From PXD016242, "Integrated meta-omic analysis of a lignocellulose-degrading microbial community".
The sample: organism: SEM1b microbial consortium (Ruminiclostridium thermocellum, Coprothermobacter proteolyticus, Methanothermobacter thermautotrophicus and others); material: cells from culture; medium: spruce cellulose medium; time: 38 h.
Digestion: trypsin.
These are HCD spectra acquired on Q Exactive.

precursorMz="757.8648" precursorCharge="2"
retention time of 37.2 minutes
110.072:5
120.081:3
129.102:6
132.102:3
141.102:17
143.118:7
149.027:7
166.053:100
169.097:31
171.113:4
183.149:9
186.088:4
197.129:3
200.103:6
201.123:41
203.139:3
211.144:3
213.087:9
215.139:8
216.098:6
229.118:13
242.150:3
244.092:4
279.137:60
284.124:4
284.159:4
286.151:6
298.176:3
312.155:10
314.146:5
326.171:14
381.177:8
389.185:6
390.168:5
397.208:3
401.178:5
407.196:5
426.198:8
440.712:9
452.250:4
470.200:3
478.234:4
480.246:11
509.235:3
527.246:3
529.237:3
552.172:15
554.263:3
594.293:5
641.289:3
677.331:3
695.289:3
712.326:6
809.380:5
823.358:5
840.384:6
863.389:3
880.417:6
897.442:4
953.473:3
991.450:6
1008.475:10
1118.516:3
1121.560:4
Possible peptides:
1) DIPAPDVNTNAQIM[Oxidation]	0.99
Mods: oxidation on M14
Molecular formula: C63H103N17O24S
Share of listed intensity explained: 72%
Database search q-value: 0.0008
From protein: Glutamate dehydrogenase (gluD, F4LUC0)
Position in protein: 141-154
Protein's organism: Tepidanaerobacter acetatoxydans
Observed mass: 1513.715 Da
Specificity: one end was not made by the enzyme
Residues whose order the peaks leave open: D1-I2, P5-N10
Fragment matches:
y1 166.053
y2 279.137
y3 407.196
y4 478.234
y10 1118.516
b2 229.118
b3 326.171
b4 397.208
y2-CH4SO 215.139
y3-H2O 389.185
y3-NH3 390.168
a2 201.123
a3 298.176
int PA-CO 141.102
int PA 169.097
int IP-CO 183.149
int NA 186.088
int AQ 200.103
int IP 211.144
int PD 213.087
int NT 216.098
int QI 242.150
int APD 284.124
int PDV 312.155
int NAQ 314.146
int PAPD 381.177
int NTNA 401.178
int PDVN 426.198
int PAPDV 480.246
int PDVNT 527.246
int PAPDVN 594.293
int PDVNTN 641.289